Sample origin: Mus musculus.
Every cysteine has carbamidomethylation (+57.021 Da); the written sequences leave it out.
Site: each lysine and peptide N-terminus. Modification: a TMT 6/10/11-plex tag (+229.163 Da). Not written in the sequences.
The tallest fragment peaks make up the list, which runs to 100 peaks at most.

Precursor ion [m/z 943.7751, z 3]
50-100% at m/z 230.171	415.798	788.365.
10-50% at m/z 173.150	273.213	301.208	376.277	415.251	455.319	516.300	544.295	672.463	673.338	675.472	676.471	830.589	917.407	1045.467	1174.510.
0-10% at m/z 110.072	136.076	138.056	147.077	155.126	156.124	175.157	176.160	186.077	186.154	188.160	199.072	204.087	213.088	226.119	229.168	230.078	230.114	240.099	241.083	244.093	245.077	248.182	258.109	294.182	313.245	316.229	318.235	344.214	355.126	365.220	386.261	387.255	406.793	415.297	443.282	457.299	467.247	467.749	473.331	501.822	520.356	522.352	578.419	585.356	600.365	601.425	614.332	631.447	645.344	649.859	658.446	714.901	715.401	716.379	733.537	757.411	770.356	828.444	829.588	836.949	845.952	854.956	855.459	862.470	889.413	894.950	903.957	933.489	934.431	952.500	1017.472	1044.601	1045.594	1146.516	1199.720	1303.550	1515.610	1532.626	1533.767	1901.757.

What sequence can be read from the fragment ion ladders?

The precursor, m/z 943.7751 with charge state 3+, has neutral mass 2828.303 Da.

y ions, from the C-terminus, starting at water plus a proton (19.018):
y1 376.277: +357.259 = K(+229.16)
y2 733.537: +357.260 = K(+229.16)
y3 830.589: +97.052 = P
From the end of the y ladder to the whole peptide (MH+): 1998.72 = residues left unassigned

b series, N-terminal end first, starting from the mass of a proton (1.007):
b1 301.208: +300.201 = A with the terminal +229.16
b2 415.251: +114.043 = N
b3 544.295: +129.044 = E
b4 673.338: +129.043 = E
b5 788.365: +115.027 = D
b6 917.407: +129.042 = E
b7 1045.467: +128.060 = Q
b8 1174.510: +129.043 = E
b9 1303.550: +129.040 = E
b? 1532.626: +229.076 = a gap that could be D + N

Between the cleavages of b 1532.626 and y 830.589, by the precursor mass: 467.10 = residues left unassigned

Result: ANEEDEQEE<229.076><467.10>PKK, incomplete where a mass is shown.

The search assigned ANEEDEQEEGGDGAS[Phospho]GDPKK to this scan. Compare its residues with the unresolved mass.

229.076 = GGD (calculated 229.070)
467.10 = GAS[Phospho]GD (calculated 467.105)
Total: 2828.296 Da calculated, 2828.303 Da from the precursor.

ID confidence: 99%
Annotation:
415.798  y3²⁺
230.171  whole tag
788.365  b5
830.589  y3
376.277  y1
917.407  b6
544.295  b3
673.338  b4
301.208  b1
1045.467  b7
455.319  internal-PK
415.251  b2
1174.510  b8
516.300  a3
273.213  a1
600.365  y8-H3PO4²⁺
889.413  a6
1017.472  a7
645.344  a4
244.093  internal-NE
1532.626  b12
245.077  internal-ED
1303.550  b9
387.255  a2
501.822  y5²⁺
770.356  b5-H2O
240.099  internal-EQ-H2O
230.114  internal-EQ-CO
1146.516  a8
733.537  y2
230.078  internal-GGD
213.088  internal-DP
1199.720  y8-H3PO4
715.401  y11-H3PO4²⁺ 13C
258.109  internal-EQ
714.901  y11-H3PO4²⁺
1901.757  b17-H3PO4
1515.610  b12-NH3